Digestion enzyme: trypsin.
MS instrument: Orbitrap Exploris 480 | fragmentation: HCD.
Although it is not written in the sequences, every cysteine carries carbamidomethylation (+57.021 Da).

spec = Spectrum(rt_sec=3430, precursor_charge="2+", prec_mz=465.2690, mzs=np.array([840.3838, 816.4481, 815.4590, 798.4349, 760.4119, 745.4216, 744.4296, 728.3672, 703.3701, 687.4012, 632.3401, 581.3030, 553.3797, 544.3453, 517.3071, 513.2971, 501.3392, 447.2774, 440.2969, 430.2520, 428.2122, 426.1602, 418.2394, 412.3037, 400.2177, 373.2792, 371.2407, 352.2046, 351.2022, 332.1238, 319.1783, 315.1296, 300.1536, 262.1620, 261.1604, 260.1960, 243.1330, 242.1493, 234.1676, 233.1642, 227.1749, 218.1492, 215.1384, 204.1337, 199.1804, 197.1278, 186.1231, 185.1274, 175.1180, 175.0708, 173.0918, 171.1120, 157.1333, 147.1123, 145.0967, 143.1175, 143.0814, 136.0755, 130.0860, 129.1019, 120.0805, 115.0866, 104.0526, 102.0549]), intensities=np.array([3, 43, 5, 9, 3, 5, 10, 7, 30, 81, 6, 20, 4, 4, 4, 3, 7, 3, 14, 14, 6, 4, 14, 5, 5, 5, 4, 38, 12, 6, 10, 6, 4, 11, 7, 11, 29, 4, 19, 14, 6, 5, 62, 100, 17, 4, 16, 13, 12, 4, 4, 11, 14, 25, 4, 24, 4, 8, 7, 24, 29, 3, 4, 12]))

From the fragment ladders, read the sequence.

Precursor m/z 465.2690 at 2+ works out to 928.523 Da neutral mass.

y series | from C-terminus | start H2O + H+ (19.018):
y1 147.1123: +128.0945 = K
y2 260.1960: +113.0837 = L/I
y3 373.2792: +113.0832 = L/I
y? 501.3392: +128.0600 = a gap that fits Q, or A + G (order open)
y? 687.4012: +186.0620 = a gap that fits W, or A + D, or E + G (order open)
y? 816.4481: +129.0469 = E
The gap from the last y ion to the whole peptide (MH+) is 113.08, which corresponds to L/I

b ions, from the N-terminus, starting at a proton (1.007):
b2 243.1330: +242.1257 = a gap that fits E + L/I, or K + N (order open)
b3 300.1536: +57.0206 = G

Between the cleavages of b 300.1536 and y 501.3392, by the precursor mass: 129.05 = E

From these steps alone: LEGE<gap 128.0600>LLK. L = Leu or Ile.

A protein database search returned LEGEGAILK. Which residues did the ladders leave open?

128.0600 Da is GA, whose residues add up to 128.059.
Its calculated mass is 928.523 Da, and the precursor gives 928.523.

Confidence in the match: 99%
Marked peaks:
- 102.05: immonium E
- 129.10: y1-H2O
- 130.09: y1-NH3
- 147.11: y1
- 215.14: a2
- 242.15: GAI internal
- 243.13: b2
- 260.20: y2
- 300.15: b3
- 315.13: GEGA internal
- 373.28: y3
- 501.34: y5
- 687.40: y7
- 798.43: y8-H2O
- 816.45: y8